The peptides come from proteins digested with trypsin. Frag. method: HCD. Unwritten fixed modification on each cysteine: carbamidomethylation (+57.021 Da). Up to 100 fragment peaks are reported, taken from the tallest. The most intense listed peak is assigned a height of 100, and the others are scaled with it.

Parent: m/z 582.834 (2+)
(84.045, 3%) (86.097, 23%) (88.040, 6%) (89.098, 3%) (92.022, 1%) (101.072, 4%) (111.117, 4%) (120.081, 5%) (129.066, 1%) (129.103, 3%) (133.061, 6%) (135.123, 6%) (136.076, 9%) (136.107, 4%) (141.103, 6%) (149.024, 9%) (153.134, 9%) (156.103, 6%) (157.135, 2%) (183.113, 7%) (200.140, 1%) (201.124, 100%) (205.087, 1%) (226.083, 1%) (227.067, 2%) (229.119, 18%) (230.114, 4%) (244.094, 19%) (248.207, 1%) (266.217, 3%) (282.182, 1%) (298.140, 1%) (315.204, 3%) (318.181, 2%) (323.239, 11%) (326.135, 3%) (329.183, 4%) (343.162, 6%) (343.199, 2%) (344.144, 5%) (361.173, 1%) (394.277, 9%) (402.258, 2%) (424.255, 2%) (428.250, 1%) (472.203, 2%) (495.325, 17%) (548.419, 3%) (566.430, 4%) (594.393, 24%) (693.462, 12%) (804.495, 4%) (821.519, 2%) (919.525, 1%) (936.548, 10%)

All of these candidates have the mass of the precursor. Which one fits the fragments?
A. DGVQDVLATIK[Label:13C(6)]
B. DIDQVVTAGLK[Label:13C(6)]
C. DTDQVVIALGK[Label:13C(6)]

B

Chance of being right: 99%
What each peak is: y1 +K[Label:13C(6)] 153.13; y2 +L 266.22; y3 +G 323.24; y4 +A 394.28; y5 +T 495.33; y6 +V 594.39; y7 +V 693.46; y8 +Q 821.52; y9 +D 936.55; b2 +DI 229.12; b3 +D 344.14; b4 +Q 472.20; y1-H2O 135.12; y1-NH3 136.11; y2-H2O 248.21; y8-NH3 804.50; y8-H2O++ 402.26; y9-NH3 919.53; b3-H2O 326.14; a1 88.04; a2 201.12; internal AG 129.07; internal TAG 230.11; internal DQ 244.09; internal VTAG 329.18; internal DQV 343.16; internal TAGL 343.20; internal QVVT 428.25; imm(Q-NH3) 84.05; imm(L/I) 86.10; imm(Q) 101.07